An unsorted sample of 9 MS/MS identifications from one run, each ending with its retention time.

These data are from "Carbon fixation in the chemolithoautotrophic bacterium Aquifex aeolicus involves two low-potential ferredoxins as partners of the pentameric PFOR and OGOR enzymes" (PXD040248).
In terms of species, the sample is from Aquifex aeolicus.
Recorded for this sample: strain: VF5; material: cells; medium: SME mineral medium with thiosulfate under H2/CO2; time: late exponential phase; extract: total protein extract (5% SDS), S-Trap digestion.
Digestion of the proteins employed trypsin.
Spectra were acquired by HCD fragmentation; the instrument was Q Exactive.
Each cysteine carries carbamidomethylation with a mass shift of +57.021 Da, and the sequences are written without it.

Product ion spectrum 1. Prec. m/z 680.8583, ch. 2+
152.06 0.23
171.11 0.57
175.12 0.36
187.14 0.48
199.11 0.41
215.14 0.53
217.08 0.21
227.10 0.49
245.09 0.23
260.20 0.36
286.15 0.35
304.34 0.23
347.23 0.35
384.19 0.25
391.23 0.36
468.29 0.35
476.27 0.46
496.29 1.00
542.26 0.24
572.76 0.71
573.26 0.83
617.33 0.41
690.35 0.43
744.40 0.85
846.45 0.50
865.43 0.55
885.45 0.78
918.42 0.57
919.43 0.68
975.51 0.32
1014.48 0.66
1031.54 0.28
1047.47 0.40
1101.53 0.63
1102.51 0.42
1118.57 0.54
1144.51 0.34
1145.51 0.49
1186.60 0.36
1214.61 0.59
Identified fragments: 260.20 = y2 +LK, 347.23 = y3 +S, 476.27 = y4 +E, 865.43 = y7 +PYE, 286.15 = b2 +RE, 496.29 = b4 +PI, 885.45 = b7 +PYE, 1014.48 = b8 +E, 1101.53 = b9 +S, 1214.61 = b10 +L, 1186.60 = y10-H2O, 542.26 = b9-H2O++, 468.29 = a4
Top candidate: REPIPYEESLK (confidence 0.99)
RT (min): 63.7

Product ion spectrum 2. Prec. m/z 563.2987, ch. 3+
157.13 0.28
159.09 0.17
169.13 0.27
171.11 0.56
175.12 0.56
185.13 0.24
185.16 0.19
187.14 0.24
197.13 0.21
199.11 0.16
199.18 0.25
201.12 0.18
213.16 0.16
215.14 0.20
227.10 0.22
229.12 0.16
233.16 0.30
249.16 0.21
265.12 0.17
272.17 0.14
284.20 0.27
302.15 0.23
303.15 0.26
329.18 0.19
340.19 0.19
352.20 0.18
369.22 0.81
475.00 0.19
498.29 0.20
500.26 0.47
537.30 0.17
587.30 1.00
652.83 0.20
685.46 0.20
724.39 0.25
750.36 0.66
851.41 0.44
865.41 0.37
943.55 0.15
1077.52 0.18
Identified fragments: 175.12 = y1 +R, 272.17 = y2 +P, 369.22 = y3 +P, 500.26 = y4 +M, 587.30 = y5 +S, 750.36 = y6 +Y, 851.41 = y7 +T, 171.11 = b2 +VA, 284.20 = b3 +L, 498.29 = b5 +VD, 724.39 = b7 +PE, 352.20 = y3-NH3, 157.13 = internal AL-CO, 185.13 = internal AL, 185.16 = internal LV-CO, 187.14 = internal LT-CO, 197.13 = internal LT-H2O, 199.11 = internal PE-CO, 213.16 = internal LV, 215.14 = internal LT, 227.10 = internal PE, 265.12 = internal TY, 340.19 = internal PEL
Top candidate: VALVDPELTYSMPPR (confidence 0.90)
RT (min): 126.3

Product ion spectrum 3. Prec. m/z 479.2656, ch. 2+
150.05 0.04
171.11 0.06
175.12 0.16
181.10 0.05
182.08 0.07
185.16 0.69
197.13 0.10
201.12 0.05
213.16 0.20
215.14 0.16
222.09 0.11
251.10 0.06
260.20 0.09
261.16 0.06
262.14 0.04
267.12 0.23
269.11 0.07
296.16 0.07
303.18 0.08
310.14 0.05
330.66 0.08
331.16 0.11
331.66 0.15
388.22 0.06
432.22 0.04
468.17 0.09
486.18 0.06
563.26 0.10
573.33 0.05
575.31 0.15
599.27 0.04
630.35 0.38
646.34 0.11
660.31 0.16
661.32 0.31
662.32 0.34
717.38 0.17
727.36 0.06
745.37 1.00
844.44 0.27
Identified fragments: 260.20 = y2 +IK, 573.33 = y5 +PSE, 630.35 = y6 +G, 745.37 = y7 +D, 844.44 = y8 +V, 213.16 = b2 +IV, 727.36 = y7-H2O, 185.16 = a2
Top candidate: IVDGPSEIK (confidence 0.99)
RT (min): 42.4

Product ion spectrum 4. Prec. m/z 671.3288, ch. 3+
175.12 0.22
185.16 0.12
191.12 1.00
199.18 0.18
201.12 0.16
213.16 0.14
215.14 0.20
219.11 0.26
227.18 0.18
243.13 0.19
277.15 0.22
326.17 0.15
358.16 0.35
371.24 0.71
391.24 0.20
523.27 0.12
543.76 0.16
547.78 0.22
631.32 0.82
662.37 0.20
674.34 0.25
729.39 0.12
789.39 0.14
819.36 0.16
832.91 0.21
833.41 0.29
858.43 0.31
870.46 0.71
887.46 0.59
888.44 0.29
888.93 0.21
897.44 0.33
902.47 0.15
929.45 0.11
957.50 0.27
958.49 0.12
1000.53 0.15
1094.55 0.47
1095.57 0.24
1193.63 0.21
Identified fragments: 175.12 = y1 +R, 371.24 = y3 +PV, 729.39 = y7, 858.43 = y8 +E, 957.50 = y9 +V, 1094.55 = y10 +H, 547.78 = y10++, 1193.63 = y11 +V, 832.91 = y15++, 897.44 = y16++ +E, 219.11 = b2 +AF, 819.36 = b7, 888.44 = y16-H2O++, 888.93 = y16-NH3++, 191.12 = a2, 185.16 = internal IV-CO, 213.16 = internal IV, 833.41 = y15++ M+1
Top candidate: AFEDENIVHVEGSVDPVR (confidence 0.99)
RT (min): 107.9

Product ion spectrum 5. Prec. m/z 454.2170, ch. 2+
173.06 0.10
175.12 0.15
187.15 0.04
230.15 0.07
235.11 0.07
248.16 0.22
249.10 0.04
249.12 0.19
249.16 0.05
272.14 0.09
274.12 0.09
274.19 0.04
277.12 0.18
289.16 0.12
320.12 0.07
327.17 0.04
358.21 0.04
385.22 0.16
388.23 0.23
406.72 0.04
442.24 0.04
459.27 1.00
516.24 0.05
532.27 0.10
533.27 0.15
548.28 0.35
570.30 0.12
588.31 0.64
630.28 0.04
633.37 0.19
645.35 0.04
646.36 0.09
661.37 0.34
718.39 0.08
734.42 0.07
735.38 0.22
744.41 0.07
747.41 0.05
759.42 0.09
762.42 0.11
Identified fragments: 175.12 = y1 +R, 289.16 = y2 +N, 388.23 = y3 +V, 459.27 = y4 +A, 588.31 = y5 +E, 735.38 = y6 +F, 173.06 = b2 +GD, 320.12 = b3 +F, 272.14 = y2-NH3, 442.24 = y4-NH3, 570.30 = y5-H2O, 249.12 = internal FE-CO, 277.12 = internal FE
Top candidate: GDFEAVNR (confidence 0.99)
Probably mixed in: RLDYITK (2+), giving 248.16 = y2, 385.22 = b3, 548.28 = b4, 661.37 = b5, 762.42 = b6
RT (min): 31.9

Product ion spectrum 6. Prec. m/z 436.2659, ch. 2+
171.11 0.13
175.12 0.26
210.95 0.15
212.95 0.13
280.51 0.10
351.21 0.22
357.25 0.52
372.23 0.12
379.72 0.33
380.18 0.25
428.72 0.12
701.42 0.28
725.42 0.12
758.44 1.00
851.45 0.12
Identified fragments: 357.25 = y3 +PIK, 701.42 = y6 +SEK, 351.21 = y6++, 758.44 = y7 +G, 379.72 = y7++, 171.11 = b2 +LG, 725.42 = b7
Top candidate: LGSEKPIK (confidence 0.99)
RT (min): 12.7

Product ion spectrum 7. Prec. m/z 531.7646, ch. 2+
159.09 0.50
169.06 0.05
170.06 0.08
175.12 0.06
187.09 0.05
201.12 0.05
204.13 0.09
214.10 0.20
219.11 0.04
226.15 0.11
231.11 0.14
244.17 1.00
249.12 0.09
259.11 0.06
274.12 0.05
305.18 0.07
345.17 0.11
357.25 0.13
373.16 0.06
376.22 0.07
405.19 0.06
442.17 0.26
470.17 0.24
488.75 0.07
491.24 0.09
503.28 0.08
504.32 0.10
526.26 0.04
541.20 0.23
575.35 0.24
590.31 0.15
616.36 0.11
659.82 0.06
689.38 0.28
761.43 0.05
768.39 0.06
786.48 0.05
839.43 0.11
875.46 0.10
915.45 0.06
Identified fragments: 244.17 = y2 +PK, 357.25 = y3 +I, 504.32 = y4 +F, 575.35 = y5 +A, 761.43 = y6 +W, 226.15 = y2-H2O, 169.06 = b2-H2O, 470.17 = b4-H2O, 541.20 = b5-H2O, 219.11 = internal AF, 405.19 = internal WAF, 159.09 = immonium W
Top candidate: EGDWAFIPK (confidence 0.99)
Probably mixed in: WWVVDATGK (2+), giving 204.13 = y2, 305.18 = y3, 376.22 = y4, 491.24 = y5, 590.31 = y6, 689.38 = y7, 875.46 = y8
RT (min): 109.3

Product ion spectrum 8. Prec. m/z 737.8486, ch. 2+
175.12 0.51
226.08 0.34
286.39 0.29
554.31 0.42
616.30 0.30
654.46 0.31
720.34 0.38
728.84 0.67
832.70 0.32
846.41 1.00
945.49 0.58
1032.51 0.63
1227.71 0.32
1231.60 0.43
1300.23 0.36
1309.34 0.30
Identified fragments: 175.12 = y1 +R, 554.31 = y4 +HLE, 846.41 = y6 +YE, 945.49 = y7 +V, 1032.51 = y8 +S, 1231.60 = y10 +AQ, 616.30 = y10++, 226.08 = b2-H2O, 728.84 = parent-H2O++
Top candidate: QDAQSVYEHLER (confidence 0.99)
RT (min): 65.3

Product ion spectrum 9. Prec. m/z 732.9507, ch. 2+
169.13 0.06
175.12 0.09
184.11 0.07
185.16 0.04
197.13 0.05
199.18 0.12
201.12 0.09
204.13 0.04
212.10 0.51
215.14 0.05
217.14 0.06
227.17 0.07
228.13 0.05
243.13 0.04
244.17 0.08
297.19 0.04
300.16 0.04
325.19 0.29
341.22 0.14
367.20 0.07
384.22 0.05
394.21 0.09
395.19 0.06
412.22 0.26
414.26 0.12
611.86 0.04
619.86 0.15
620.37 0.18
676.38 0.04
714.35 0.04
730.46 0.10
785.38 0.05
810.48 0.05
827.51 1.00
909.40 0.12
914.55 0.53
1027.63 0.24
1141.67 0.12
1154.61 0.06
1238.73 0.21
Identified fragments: 175.12 = y1 +R, 730.46 = y6, 827.51 = y7 +P, 414.26 = y7++, 914.55 = y8 +S, 1027.63 = y9 +L, 1141.67 = y10 +N, 1238.73 = y11 +P, 619.86 = y11++, 227.17 = b2 +IL, 199.18 = a2, 169.13 = internal PV-CO, 184.11 = internal PN-CO, 197.13 = internal PV, 201.12 = internal LS, 212.10 = internal PN, 228.13 = internal NL, 325.19 = internal LPN, 412.22 = internal PNLS, 620.37 = y11++ M+1
Top candidate: ILPNLSPPVVFIR (confidence 0.99)
RT (min): 134.4